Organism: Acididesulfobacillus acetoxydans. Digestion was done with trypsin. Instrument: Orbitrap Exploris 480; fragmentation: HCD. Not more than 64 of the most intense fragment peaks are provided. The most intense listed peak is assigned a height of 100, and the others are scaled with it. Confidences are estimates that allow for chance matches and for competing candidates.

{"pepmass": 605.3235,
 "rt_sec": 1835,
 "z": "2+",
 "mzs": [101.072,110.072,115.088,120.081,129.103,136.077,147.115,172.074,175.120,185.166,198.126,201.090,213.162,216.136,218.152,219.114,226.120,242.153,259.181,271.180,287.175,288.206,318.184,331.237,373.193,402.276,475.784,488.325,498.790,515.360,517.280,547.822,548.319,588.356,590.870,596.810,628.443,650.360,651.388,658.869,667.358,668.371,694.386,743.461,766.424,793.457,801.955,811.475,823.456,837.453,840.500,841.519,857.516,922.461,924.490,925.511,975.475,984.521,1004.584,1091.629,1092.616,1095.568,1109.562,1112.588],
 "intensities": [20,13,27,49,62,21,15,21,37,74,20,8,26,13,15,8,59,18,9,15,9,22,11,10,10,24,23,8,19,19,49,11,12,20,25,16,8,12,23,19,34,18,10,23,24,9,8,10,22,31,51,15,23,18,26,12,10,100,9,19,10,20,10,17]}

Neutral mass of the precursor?
First m/z − 1.00728, then × 2: 1208.632 Da.

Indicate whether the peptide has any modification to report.
No modification to report.

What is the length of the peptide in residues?
Residues: 10.

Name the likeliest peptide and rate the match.
PQFADYLLSR (high)

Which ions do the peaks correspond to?
y1 = 175.120, y4 = 488.325, y5 = 651.388, y6 = 766.424, y7 = 837.453, y8 = 984.521, y9 = 1112.588, b2 = 226.120, b3 = 373.193, y9-NH3 = 1095.568, a2 = 198.126, prec-NH3²⁺ = 596.810, Q immonium = 101.072, F immonium = 120.081, Y immonium = 136.077

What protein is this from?
4Fe4S-binding SPASM domain protein (DEACI_2036, A0A8S0WGU8), residues 53 to 62.

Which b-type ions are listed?
b2 and b3.